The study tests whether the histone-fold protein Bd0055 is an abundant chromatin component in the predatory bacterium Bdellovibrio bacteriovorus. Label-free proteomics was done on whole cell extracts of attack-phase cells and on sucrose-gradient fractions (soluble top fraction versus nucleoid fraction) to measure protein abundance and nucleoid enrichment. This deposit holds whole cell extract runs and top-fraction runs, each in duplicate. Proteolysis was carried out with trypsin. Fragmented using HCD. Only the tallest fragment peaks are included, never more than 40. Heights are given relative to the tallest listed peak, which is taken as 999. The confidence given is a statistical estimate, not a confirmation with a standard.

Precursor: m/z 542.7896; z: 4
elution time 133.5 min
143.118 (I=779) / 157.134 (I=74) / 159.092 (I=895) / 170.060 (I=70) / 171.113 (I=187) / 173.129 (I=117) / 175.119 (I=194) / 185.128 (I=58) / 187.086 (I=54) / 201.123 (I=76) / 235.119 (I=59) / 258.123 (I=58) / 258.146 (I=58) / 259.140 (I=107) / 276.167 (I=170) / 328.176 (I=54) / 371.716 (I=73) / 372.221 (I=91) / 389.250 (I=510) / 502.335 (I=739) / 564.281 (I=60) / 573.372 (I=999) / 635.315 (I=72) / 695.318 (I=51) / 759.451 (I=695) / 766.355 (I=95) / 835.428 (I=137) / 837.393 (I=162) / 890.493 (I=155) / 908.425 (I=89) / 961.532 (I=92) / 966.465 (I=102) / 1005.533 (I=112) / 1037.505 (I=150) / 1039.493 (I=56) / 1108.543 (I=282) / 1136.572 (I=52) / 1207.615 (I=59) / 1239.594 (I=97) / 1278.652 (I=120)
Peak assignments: 143.118: a2+, 157.134: int IA-CO, 159.092: imm W, 171.113: b2+, 173.129: int LS-CO, 175.119: y1+, 185.128: int IA, 201.123: int LS, 235.119: int PH, 258.123: int WA, 258.146: b3+, 259.140: y2-NH3+, 276.167: y2+, 371.716: y6-NH3++, 372.221: y3-NH3+, 389.250: y3+, 502.335: y4+, 564.281: int PHTVE, 573.372: y5+, 695.318: int PHTVEM, 759.451: y6+, 890.493: y7+, 961.532: y8+, 1005.533: b10+, 1136.572: b11+, 1207.615: b12+, 1278.652: b13+
Peptide: GLSIAPHTVEMAAMWAILTR
Match probability: 0.50
Other candidates: GISIAPHTVEMAAMWAILTR (confidence 0.50)
Mass alone cannot separate the I and L versions.